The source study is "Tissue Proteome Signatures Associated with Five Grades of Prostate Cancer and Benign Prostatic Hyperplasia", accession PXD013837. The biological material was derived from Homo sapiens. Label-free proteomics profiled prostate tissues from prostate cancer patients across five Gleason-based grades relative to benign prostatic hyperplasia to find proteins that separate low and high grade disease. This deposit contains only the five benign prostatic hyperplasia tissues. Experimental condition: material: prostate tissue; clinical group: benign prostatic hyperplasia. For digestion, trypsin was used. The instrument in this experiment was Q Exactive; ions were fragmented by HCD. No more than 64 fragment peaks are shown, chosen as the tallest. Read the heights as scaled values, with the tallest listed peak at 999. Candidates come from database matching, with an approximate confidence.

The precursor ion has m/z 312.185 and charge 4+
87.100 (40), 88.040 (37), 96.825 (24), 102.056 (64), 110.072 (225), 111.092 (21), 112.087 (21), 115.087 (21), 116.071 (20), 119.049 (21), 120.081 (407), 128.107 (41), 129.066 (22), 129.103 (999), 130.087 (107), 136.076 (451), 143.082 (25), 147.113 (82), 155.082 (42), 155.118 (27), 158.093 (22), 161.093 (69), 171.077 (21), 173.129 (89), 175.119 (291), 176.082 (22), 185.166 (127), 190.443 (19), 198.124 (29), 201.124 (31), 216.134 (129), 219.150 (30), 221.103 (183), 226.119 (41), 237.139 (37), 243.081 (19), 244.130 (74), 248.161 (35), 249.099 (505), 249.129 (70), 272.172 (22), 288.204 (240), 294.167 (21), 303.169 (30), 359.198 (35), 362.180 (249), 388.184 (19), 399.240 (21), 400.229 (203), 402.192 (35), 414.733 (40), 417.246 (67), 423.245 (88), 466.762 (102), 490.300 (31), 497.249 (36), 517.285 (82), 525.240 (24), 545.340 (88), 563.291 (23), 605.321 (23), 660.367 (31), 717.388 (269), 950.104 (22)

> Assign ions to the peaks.
88.040 [Imm-D], 102.056 [Imm-E], 112.087 [Imm-R-NH3], 158.093 [y1-NH3], 175.119 [y1], 185.166 [a2], 288.204 [y2], 359.198 [y6²⁺], 388.184 [int(SKGD)], 414.733 [y7-NH3²⁺], 417.246 [y3], 423.245 [y7²⁺], 466.762 [y8²⁺], 517.285 [y9²⁺], 545.340 [y4], 660.367 [y5], 717.388 [y6]

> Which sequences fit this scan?
LVTSKGDKELR (confidence 0.99)

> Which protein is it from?
Fibrinogen alpha chain (FGA, P02671), residues 433 to 443.

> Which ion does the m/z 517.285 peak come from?
Identity of m/z 517.285: y9²⁺ - the last 9 residues (TSKGDKELR), charge 2+.